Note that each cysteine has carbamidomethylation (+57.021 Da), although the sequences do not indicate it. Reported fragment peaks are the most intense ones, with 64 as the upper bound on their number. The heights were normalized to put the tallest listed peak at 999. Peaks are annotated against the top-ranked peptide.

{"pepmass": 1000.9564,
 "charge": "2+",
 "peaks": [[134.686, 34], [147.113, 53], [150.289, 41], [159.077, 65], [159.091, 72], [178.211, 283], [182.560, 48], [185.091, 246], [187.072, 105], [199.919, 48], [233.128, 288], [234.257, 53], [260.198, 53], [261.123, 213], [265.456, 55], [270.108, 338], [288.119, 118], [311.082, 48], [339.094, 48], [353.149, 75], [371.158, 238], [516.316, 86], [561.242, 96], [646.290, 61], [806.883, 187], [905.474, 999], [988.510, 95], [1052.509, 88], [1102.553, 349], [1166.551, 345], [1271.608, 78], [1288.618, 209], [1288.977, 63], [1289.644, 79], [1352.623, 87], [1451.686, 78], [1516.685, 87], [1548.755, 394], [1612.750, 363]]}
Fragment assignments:
y1 +K	147.113
y2 +L	260.198
y4 +QQ	516.316
y7 +PYE	905.474
y8 +M[Oxidation]	1052.509
y9 +N	1166.551
y10 +W	1352.623
y12 +PY	1612.750
y12++	806.883
b2 +DA	187.072
b3 +T	288.119
y8-CH4SO	988.510
y9-CH4SO	1102.553
y12-CH4SO	1548.755
b3-H2O	270.108
b4-H2O	371.158
a2	159.077
internal PY-CO	233.128
internal PY	261.123
internal PYWN	561.242
imm(W)	159.091
Proposed peptides:
1) DATTPYWNM[Oxidation]PYEQQLK (almost certain)
Elemental formula: C90H129N21O29S
Monoisotopic mass: 1999.8986 Da
Share of listed intensity explained: 74%
Backbone bonds with an ion: 10 of 15
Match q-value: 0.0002
From protein: tRNA (uracil(54)-C(5))-methyltransferase (LOC113501986, A0A7E5WEK1)
Protein positions: 150-165
Observed mass: 1999.898 Da

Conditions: Organisms in this study: Spodoptera frugiperda and Trichoplusia ni. Sample conditions: strain: High Five; material: cells; extract: tryptic peptides, high pH reversed-phase prefractionated; method: MaxQuant Andromeda peak list, HCD FTMS. Proteins were digested with trypsin. Fragments with a clear isotope pattern were recalculated as singly charged ions.